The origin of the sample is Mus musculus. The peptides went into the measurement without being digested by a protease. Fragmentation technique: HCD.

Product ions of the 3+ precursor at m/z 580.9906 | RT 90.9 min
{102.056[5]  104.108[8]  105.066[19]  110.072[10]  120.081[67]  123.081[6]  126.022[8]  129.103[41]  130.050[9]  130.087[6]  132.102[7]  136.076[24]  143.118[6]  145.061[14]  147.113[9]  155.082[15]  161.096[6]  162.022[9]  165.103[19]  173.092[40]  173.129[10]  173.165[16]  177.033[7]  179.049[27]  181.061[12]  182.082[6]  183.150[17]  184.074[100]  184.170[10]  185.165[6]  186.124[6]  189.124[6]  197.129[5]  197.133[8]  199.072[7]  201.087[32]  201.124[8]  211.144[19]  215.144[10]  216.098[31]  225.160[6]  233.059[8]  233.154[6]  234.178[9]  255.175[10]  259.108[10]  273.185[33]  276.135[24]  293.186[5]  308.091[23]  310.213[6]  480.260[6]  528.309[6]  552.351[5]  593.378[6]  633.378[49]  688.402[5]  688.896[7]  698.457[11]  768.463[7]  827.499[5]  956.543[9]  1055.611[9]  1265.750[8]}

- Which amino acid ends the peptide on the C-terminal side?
  Residue: lysine (K).

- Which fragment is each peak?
  102.056: Imm-E, 120.081: Imm-F, 129.103: y1-18, 130.087: y1-17, 147.113: y1, 173.092: a2, 201.087: b2, 310.213: int(PLV), 528.309: y9^2, 552.351: int(PKNLV), 633.378: y11^2, 688.402: y12-18^2, 688.896: y12-17^2, 698.457: y6, 827.499: y7, 956.543: y8, 1055.611: y9, 1265.750: y11

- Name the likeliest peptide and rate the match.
  AEFQPLVEEPKNLVK
ID confidence: confident

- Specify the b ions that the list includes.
  b2.